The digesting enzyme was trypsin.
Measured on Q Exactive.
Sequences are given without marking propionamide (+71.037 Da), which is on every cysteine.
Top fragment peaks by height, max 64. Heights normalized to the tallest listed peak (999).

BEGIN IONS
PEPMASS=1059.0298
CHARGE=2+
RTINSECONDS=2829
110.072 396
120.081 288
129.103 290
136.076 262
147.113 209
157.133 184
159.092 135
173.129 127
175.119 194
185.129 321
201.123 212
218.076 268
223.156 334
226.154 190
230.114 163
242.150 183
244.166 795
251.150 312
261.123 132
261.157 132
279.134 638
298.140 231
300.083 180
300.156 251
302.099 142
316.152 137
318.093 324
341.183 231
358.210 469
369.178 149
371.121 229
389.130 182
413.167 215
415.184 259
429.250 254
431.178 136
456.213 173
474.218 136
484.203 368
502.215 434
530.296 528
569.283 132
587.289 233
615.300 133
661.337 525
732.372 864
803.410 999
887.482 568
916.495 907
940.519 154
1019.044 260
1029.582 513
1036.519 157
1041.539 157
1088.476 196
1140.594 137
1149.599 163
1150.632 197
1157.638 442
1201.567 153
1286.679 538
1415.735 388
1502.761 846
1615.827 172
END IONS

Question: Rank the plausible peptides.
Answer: LADDSLSEEQLLAAMTANPK, 0.99

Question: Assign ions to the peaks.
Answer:
147.113  y1 +K
244.166  y2 +P
358.210  y3 +N
429.250  y4 +A
530.296  y5 +T
661.337  y6 +M
732.372  y7 +A
803.410  y8 +A
916.495  y9 +L
1029.582  y10 +L
1157.638  y11 +Q
1286.679  y12 +E
1415.735  y13 +E
1502.761  y14 +S
1615.827  y15 +L
185.129  b2 +LA
300.156  b3 +D
415.184  b4 +D
502.215  b5 +S
615.300  b6 +L
1088.476  b10
1201.567  b11 +L
129.103  y1-18
226.154  y2-18
341.183  y3-17
484.203  b5-18
157.133  a2
474.218  a5
173.129  int SL-28
201.123  int SL
242.150  int QL
298.140  int DSL-18
300.083  int DDS-18
302.099  int ADD
316.152  int DSL
318.093  int DDS
389.130  int ADDS
431.178  int DDSL